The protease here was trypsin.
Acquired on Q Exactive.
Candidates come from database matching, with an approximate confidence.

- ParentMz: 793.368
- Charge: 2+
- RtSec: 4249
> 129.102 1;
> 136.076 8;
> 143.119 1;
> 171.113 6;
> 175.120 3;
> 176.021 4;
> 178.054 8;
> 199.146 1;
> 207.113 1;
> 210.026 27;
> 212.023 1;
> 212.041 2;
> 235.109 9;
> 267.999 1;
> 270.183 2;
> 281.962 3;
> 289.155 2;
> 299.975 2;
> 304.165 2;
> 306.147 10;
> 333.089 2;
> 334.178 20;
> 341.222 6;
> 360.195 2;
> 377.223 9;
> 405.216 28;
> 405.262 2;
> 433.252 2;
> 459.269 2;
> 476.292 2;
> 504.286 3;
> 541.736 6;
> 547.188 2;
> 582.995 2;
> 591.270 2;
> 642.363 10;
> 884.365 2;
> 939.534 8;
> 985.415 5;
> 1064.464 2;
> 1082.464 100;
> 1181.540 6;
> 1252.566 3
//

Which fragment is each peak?
imm Y at 136.08, a2 at 143.12, b2 at 171.11, y1 at 175.12, internal AY-CO at 207.11, internal AY at 235.11, y2 at 304.17, internal AYA at 306.15, b3 at 334.18, a4 at 377.22, b4 at 405.22, a5 at 476.29, b5 at 504.29, y9^2+ at 541.74, y10^2+ at 591.27, y7 at 884.37, y8 at 985.42, y9-H2O at 1064.46, y9 at 1082.46, y10 at 1181.54, y11 at 1252.57

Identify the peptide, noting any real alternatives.
VAYAVPTGAYC[Carbamidomethyl]EER - 0.99

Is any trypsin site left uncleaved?
None.

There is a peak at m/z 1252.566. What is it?
Peak at m/z 1252.566, assigned y11: the last 11 residues (AVPTGAYCEER), charge 1+.